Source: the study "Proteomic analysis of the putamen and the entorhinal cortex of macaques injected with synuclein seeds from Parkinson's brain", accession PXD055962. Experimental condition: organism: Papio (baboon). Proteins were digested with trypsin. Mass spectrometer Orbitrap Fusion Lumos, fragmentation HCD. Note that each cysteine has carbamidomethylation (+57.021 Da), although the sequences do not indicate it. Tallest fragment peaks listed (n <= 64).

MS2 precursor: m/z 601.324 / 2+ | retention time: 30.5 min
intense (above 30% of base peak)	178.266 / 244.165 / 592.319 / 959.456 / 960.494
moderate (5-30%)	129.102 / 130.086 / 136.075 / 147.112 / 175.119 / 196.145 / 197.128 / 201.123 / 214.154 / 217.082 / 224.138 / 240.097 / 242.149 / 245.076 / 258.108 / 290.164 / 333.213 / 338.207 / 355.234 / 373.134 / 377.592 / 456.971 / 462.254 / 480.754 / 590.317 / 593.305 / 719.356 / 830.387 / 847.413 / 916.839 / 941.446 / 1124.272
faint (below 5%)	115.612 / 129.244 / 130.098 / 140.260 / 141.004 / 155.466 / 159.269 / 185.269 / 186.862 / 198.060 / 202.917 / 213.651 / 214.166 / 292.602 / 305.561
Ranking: unknown
Measured neutral mass: 1200.633 Da